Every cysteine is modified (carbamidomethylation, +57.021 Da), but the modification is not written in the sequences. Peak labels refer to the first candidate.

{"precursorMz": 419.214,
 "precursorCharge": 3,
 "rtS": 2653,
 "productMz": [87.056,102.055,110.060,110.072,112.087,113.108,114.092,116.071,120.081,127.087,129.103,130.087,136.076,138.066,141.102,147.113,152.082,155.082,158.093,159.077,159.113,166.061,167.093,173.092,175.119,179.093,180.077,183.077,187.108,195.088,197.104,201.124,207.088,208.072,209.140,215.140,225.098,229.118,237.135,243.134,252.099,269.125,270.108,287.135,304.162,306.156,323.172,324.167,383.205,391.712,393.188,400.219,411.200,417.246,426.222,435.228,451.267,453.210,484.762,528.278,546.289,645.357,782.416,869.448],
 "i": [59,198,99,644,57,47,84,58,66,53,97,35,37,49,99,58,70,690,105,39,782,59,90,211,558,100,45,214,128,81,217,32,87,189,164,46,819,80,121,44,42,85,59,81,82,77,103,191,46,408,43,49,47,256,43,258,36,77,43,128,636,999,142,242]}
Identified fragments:
  102.055 a1
  110.072 H immonium
  112.087 R-NH3 immonium
  158.093 y1-NH3
  159.077 AS internal
  159.113 SV-CO internal
  173.092 a2
  175.119 y1
  183.077 b2-H2O
  187.108 SV internal
  197.104 SH-CO internal
  201.124 VE-CO internal
  207.088 SH-H2O internal
  209.140 HV-CO internal
  215.140 EI-CO internal
  225.098 SH internal
  229.118 VE internal
  237.135 HV internal
  243.134 EI internal
  270.108 b3-H2O
  287.135 y2-NH3
  304.162 y2
  306.156 VSH-H2O internal
  324.167 VSH internal
  391.712 y6^2+
  400.219 y3-NH3
  411.200 SVSH internal
  417.246 y3
  426.222 y7-H2O^2+
  435.228 y7^2+
  453.210 SHVE internal
  484.762 y8^2+
  528.278 y9^2+
  546.289 y4
  645.357 y5
  782.416 y6
  869.448 y7
Top hit: EASVSHVEIER
Match probability: 99%
PTMs: none
Chemical formula: C52H86N16O20
Monoisotopic mass: 1254.6204 Da
Bond coverage: 9 of 10
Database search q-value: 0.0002
From protein: Small ribosomal subunit protein uS3 (rpsC, P66552)
Protein's organism: Staphylococcus aureus
Neutral mass: 1254.620 Da
Order not fixed by the main ion series: E1-A2

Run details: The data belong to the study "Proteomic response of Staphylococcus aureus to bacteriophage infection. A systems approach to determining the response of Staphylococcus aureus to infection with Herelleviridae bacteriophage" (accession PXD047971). The specimen is from Staphylococcus aureus. Conditions of this sample: strain: SA191REV (sequence type 239); material: cells; medium: LB. The proteins had been digested by trypsin. Mass spectrometer: Q Exactive HF.